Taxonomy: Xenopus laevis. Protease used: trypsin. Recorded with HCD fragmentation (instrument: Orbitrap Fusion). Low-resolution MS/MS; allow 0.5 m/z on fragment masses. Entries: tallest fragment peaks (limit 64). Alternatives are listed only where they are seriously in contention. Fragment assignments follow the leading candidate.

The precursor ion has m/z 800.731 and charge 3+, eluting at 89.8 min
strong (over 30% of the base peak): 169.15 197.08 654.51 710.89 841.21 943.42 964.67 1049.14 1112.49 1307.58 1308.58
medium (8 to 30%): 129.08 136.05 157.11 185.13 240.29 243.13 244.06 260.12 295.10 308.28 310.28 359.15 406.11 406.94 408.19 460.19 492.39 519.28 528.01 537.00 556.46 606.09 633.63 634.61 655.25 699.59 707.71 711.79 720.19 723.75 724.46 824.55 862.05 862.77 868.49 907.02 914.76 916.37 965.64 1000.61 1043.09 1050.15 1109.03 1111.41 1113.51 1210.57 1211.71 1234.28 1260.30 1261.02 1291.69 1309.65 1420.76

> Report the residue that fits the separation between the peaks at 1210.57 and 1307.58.
Observed 97.01, residue mass 97.05, matched to proline (P).

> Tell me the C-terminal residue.
Residue: arginine (R).

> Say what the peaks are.
  654.51 y12++
  1307.58 y12
  1308.58 y12 13C
  710.89 y13++
  841.21 y15++
  185.13 b2
  868.49 y7
  1111.41 y10
  1210.57 y11
  1420.76 y13
  157.11 a2 or y1-H2O
  720.19 b6
  914.76 y16++
  1109.03 y19++
  359.15 y3-H2O
  556.46 y10++
  606.09 y11++
  528.01 y9++
  1043.09 y18++
  492.39 y8++
  1211.71 y11 13C

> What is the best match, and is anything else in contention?
LAMQEFM[Oxidation]ILPVGADSFKEAMR 85%; alternatively LAM[Oxidation]QEFMILPVGADSFKEAMR 10%

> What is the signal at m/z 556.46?
What appears at m/z 556.46 is y10++, namely the last 10 residues (GADSFKEAMR), charge 2+.

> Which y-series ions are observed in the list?
y7, y8, y9, y10, y11, y12, y13, y15, y16, y18 and y19.

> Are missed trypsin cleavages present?
The count is 1, after K17.